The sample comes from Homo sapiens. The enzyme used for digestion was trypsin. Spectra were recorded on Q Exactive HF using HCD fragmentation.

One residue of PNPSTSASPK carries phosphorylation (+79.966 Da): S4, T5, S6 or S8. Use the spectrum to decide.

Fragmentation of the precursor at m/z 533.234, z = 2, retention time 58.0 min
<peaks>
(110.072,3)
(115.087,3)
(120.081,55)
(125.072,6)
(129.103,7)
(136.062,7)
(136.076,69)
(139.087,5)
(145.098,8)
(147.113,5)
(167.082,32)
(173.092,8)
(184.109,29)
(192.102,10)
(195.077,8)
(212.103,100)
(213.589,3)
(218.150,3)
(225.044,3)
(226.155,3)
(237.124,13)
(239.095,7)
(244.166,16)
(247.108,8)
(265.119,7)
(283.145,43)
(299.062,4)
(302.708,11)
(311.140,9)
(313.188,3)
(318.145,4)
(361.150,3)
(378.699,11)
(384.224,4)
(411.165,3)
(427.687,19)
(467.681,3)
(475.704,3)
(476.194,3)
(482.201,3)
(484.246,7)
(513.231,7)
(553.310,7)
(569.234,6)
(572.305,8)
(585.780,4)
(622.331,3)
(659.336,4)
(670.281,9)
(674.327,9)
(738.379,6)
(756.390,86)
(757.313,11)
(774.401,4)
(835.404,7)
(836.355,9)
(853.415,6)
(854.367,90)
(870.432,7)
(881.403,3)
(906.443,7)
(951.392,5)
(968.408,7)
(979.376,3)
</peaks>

Localized to S8: PNPSTSAS(+79.97)PK. On the basis of y3 at 411.165 and y4 at 482.201, the site that fits is S8, not S6. On the basis of y3 at 411.165, y4 at 482.201 and y5 at 569.234, the site that fits is S8, not T5. What is seen for y4 at 482.201, y5 at 569.234 and y6 at 670.281 fits S8 and does not fit S4.

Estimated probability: 99%
Peaks accounted for: [(129.103, "y1-18"), (147.113, "y1"), (184.109, "a2"), (195.077, "b2-17"), (212.103, "b2"), (226.155, "y2-18"), (244.166, "y2"), (313.188, "y3-98"), (378.699, "y8-98^2"), (384.224, "y4-98"), (411.165, "y3"), (427.687, "y8^2"), (475.704, "y9-18^2"), (476.194, "y9-17^2"), (482.201, "y4"), (484.246, "precursor-98^2"), (569.234, "y5"), (572.305, "y6-98"), (659.336, "y7-98"), (670.281, "y6"), (756.390, "y8-98"), (757.313, "y7"), (836.355, "y8-18"), (854.367, "y8"), (870.432, "y9-98"), (951.392, "y9-17"), (968.408, "y9")]